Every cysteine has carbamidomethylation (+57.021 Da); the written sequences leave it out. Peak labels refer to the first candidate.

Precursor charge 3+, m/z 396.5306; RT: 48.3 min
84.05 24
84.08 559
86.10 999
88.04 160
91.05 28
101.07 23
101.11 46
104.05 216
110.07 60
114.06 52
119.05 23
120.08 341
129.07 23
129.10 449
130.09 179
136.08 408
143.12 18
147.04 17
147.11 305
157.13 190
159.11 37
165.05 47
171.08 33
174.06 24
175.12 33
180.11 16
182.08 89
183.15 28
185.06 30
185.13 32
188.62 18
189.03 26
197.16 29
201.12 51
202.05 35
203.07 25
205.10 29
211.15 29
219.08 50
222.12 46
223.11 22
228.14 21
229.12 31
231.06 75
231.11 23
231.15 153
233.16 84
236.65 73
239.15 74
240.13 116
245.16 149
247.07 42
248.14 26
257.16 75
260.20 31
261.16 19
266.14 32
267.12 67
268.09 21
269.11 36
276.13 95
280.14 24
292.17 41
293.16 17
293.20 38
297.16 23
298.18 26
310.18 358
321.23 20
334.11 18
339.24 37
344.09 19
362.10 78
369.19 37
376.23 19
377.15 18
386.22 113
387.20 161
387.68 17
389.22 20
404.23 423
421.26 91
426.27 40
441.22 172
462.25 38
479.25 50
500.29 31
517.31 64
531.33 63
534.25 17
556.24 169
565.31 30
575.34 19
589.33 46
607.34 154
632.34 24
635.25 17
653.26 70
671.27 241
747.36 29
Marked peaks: 147.11 = y1 +K, 310.18 = y2 +Y, 441.22 = y3 +M, 556.24 = y4 +D, 671.27 = y5 +D, 257.16 = b2 +KQ, 404.23 = b3 +F, 517.31 = b4 +I, 632.34 = b5 +D, 747.36 = b6 +D, 129.10 = y1-H2O, 130.09 = y1-NH3, 292.17 = y2-H2O, 653.26 = y5-H2O, 239.15 = b2-H2O, 240.13 = b2-NH3, 120.08 = b2-H2O++, 386.22 = b3-H2O, 387.20 = b3-NH3, 500.29 = b4-NH3, 101.11 = a1, 376.23 = a3, 201.12 = ID-CO internal, 203.07 = DD-CO internal, 219.08 = DM-CO internal, 229.12 = ID internal, 231.06 = DD internal, 233.16 = FI-CO internal, 247.07 = DM internal, 248.14 = QF-CO internal, 261.16 = FI internal, 276.13 = QF internal, 362.10 = DDM internal, 389.22 = QFI internal, 84.05 = imm. Q-NH3, 84.08 = imm. K-NH3, 86.10 = imm. L/I, 88.04 = imm. D, 101.07 = imm. Q, 104.05 = imm. M, 136.08 = imm. Y
Proposed sequence: KQFIDDMYK, 99%
PTMs: none
Calculated monoisotopic mass: 1186.5692 Da
Taxon: Segatella baroniae

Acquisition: Organism: Segatella baroniae B14. Recorded for this sample: strain: B14; material: cells; medium: M2-B. The sample was digested using trypsin. Tandem mass spectra were obtained on Q Exactive HF by means of HCD fragmentation.